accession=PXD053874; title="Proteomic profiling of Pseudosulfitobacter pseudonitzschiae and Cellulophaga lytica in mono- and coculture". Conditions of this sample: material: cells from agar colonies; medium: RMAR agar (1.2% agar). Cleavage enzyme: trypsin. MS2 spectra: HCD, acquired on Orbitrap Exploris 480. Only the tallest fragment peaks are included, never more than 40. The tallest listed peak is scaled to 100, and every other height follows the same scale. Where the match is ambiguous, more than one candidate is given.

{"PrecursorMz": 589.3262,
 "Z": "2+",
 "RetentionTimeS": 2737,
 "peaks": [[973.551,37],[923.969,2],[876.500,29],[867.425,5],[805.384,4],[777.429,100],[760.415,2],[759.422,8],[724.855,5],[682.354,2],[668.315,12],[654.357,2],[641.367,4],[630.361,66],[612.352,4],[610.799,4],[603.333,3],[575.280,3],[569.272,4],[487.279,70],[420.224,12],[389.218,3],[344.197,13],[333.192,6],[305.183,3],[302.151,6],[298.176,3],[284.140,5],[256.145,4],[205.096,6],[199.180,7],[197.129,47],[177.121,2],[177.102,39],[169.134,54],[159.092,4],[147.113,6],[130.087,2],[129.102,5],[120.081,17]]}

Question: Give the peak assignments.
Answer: 147.113: y1 | 333.192: y2 | 420.224: y3 | 630.361: y5 | 777.429: y6 | 389.218: y6++ | 876.500: y7 | 973.551: y8 | 487.279: y8++ | 205.096: b2 | 302.151: b3 | 129.102: y1-H2O | 130.087: y1-NH3 | 612.352: y5-H2O | 759.422: y6-H2O | 284.140: b3-H2O | 177.102: a2 | 169.134: int(PV-CO) | 197.129: int(PV) | 298.176: int(PLS) | 344.197: int(FPV) | 641.367: int(PVFPLS) | 120.081: F immonium | 159.092: W immonium

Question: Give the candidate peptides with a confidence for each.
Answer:
#1 GFPVFPLSWK 99%